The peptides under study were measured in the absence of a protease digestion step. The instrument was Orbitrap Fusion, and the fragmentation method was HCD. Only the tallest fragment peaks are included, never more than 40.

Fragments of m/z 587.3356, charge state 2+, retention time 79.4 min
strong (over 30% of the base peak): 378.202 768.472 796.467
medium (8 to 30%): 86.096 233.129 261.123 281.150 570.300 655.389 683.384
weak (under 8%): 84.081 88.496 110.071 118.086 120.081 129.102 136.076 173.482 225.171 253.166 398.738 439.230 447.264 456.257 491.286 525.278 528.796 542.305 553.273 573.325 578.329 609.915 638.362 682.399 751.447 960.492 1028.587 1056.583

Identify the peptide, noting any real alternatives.
RLGENIIPYV
How sure: 0.99

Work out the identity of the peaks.
118.086 y(1) | 281.150 y(2) | 378.202 y(3) | 491.286 y(4) | 456.257 b(4) | 570.300 b(5) | 683.384 b(6) | 796.467 b(7) | 398.738 b(7)²⁺ | 447.264 b(8)²⁺ | 1056.583 b(9) | 528.796 b(9)²⁺ | 253.166 b(2)-NH3 | 439.230 b(4)-NH3 | 553.273 b(5)-NH3 | 542.305 a(5) | 655.389 a(6) | 768.472 a(7) | 1028.587 a(9) | 578.329 precursor-H2O²⁺ | 233.129 internal PY-CO | 261.123 internal PY | 86.096 immonium L/I | 136.076 immonium Y

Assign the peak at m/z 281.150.
Peak at m/z 281.150, assigned y(2): the last 2 residues (YV), charge 1+.

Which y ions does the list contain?
y1, y2, y3 and y4.

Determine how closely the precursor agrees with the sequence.
By calculation the m/z is 587.3350, which means an error of +1.1 ppm.